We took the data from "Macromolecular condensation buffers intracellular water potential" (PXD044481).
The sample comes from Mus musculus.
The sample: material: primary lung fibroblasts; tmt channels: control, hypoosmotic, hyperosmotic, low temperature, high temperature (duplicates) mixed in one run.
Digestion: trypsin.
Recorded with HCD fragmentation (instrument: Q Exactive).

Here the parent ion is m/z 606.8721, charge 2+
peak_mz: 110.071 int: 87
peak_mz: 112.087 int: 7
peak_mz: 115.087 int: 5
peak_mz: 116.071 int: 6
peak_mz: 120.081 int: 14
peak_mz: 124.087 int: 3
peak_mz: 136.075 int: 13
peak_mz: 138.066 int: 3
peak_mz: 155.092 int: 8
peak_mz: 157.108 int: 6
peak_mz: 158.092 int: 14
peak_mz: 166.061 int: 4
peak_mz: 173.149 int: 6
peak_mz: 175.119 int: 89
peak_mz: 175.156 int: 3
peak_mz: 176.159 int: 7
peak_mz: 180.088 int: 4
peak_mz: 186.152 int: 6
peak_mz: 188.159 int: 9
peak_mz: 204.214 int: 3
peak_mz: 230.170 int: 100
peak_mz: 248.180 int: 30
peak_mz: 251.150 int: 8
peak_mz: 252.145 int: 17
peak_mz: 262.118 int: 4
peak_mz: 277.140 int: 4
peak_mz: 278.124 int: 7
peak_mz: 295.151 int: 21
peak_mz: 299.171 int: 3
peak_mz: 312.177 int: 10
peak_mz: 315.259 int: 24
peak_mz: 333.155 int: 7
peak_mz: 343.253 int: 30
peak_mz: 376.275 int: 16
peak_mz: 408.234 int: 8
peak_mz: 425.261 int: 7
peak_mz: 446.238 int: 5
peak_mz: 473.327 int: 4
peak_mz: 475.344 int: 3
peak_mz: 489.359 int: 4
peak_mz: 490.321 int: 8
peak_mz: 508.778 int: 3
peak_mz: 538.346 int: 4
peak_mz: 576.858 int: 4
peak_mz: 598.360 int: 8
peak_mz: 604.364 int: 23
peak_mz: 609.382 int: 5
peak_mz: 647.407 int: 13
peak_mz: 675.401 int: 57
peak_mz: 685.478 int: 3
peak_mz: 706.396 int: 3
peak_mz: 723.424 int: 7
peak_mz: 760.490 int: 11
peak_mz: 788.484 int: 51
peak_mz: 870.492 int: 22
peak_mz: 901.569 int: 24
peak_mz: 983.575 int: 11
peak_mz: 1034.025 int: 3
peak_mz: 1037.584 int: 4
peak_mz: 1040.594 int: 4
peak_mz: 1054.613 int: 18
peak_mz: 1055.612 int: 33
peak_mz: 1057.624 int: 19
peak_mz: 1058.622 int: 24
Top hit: [TMT6plex]-LFNAIIHR
How sure: 99%
Modifications: a TMT 6/10/11-plex tag on the N-terminus | Elemental formula: C54[13C]4H94N15[15N]O12 | Calculated monoisotopic mass: 1211.7342 Da | Share of listed intensity explained: 70% | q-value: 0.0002 | Source protein: Plectin (Plec, Q9QXS1) | Location: 340-347 | Species: Mus musculus | Precursor neutral mass: 1211.730 Da | Order not fixed by the main ion series: none
Assignments:
110.07 imm. H
112.09 imm. R-NH3
120.08 imm. F
157.11 y1-H2O+
158.09 y1-NH3+
175.12 y1+
230.17 tag ion
251.15 internal IH
262.12 internal FN
295.15 y2-NH3+
299.17 internal NAI
312.18 y2+
315.26 a1+
333.16 internal FNA
343.25 b1+
408.23 y3-NH3+
425.26 y3+
446.24 internal FNAI
490.32 b2+
538.35 y4+
598.36 precursor-NH3++
604.36 b3+
609.38 y5+
647.41 a4+
675.40 b4+
706.40 y6-NH3+
723.42 y6+
760.49 a5+
788.48 b5+
870.49 y7+
901.57 b6+